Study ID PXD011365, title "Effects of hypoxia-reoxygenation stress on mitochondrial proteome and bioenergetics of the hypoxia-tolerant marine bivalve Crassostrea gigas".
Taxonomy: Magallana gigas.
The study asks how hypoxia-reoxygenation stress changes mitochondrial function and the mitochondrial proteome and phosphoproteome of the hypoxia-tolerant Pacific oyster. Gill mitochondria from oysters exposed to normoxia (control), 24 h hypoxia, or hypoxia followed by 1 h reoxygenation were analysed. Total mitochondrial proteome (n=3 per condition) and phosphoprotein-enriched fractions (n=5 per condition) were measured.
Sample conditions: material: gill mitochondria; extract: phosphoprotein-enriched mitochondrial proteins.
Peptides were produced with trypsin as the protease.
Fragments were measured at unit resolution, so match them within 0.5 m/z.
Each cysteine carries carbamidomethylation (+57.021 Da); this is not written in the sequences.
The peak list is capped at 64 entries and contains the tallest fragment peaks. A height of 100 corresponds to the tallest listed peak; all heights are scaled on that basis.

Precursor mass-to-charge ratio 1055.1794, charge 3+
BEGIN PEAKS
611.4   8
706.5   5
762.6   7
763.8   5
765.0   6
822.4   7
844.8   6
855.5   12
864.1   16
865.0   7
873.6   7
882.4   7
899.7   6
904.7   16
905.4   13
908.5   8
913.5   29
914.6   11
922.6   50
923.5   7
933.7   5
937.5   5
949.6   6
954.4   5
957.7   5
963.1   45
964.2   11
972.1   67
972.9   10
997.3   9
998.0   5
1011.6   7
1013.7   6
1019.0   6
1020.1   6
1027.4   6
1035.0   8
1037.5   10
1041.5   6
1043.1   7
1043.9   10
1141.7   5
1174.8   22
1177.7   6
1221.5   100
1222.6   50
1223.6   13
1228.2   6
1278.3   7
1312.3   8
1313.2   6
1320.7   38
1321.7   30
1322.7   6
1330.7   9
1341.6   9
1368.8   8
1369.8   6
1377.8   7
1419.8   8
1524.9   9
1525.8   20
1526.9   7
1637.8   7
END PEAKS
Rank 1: none found
Precursor neutral mass: 3162.516 Da